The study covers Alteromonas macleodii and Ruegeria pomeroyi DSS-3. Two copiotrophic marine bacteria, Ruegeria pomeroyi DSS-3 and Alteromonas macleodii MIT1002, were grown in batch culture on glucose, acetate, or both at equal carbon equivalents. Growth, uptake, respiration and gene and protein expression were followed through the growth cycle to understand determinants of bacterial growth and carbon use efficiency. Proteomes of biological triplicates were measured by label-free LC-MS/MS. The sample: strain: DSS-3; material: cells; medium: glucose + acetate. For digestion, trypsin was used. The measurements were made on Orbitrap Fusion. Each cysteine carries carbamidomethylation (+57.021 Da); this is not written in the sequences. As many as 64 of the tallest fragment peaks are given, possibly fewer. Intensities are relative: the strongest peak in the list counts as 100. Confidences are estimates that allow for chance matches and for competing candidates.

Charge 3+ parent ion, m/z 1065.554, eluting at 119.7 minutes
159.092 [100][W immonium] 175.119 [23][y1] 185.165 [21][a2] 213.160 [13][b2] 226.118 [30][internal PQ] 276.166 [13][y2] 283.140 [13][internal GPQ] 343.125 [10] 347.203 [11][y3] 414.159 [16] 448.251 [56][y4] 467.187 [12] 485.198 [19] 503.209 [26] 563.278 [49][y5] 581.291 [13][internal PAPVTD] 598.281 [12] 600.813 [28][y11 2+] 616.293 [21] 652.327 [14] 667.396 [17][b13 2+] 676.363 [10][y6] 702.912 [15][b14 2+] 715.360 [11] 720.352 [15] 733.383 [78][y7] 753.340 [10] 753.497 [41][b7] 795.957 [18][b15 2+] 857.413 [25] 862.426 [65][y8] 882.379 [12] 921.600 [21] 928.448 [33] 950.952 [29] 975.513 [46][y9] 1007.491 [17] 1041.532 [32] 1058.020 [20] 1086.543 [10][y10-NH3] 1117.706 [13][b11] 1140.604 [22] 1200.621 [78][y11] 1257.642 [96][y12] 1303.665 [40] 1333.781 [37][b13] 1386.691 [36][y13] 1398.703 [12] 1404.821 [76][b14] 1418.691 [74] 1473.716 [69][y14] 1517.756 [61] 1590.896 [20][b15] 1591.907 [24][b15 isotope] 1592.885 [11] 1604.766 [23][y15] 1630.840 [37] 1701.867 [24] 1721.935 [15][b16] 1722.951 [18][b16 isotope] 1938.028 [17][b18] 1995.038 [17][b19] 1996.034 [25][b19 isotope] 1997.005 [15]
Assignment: LVSLALRPAPVTDAWMSEGPQLEGIDTATR (99%)
Modifications: none | Chemical formula: C140H228N38O45S | Bond coverage: 19 of 29 | Protein match: PD-(D/E)XK endonuclease-like domain-containing protein (SPO3872, Q5LLQ0) | Protein positions: 289-318 | Precursor neutral mass: 3193.640 Da | Residues whose order the peaks leave open: L1-V2, S3-R7, P8-V11, T12-D13, P20-Q21